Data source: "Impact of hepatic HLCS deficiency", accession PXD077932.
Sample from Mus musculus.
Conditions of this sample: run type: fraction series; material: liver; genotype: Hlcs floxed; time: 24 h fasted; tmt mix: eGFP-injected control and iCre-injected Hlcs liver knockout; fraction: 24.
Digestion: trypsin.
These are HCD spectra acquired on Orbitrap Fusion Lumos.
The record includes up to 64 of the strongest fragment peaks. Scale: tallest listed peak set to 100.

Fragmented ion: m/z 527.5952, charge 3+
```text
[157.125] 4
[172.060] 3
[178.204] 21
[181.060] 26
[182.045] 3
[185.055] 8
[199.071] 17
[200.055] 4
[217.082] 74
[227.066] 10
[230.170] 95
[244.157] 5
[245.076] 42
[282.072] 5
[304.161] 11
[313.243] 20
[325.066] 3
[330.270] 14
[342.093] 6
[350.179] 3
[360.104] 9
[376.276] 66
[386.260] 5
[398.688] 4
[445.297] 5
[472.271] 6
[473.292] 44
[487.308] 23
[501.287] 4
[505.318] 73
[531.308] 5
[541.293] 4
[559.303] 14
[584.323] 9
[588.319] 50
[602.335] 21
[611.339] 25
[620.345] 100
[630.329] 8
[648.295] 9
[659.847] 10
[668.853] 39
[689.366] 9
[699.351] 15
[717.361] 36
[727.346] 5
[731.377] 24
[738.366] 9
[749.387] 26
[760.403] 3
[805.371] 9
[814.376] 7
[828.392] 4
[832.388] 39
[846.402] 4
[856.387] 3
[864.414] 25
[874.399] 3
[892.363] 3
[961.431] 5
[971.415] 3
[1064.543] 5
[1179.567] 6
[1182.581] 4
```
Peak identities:
- y1, 376.276
- y2, 505.318
- y3, 620.345
- y4, 749.387
- y5, 864.414
- y6++, 611.339
- y7++, 668.853
- b2, 245.076
- b3, 360.104
- b4, 717.361
- b5, 832.388
- b6, 961.431
- y2-H2O, 487.308
- y2-H2O++, 244.157
- y3-H2O, 602.335
- y4-H2O, 731.377
- y5-H2O, 846.402
- y7-H2O++, 659.847
- b2-H2O, 227.066
- b3-H2O, 342.093
- b4-H2O, 699.351
- b4-H2O++, 350.179
- b5-H2O, 814.376
- a2, 217.082
- a4, 689.366
- DK(+229.16)-CO internal, 445.297
- DK(+229.16) internal, 473.292
- DK(+229.16)D internal, 588.319
- tag ion, 230.170
Match: DEDK(+229.16)DEDEK(+229.16)
Reliability: 99%
Modifications: a TMT 6/10/11-plex tag on K4 and a TMT 6/10/11-plex tag on K9
Calculated monoisotopic mass: 1579.7619 Da
Matched intensity: 77%
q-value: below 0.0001
Taxon: Mus musculus
Stretches of unproven order: D1-E2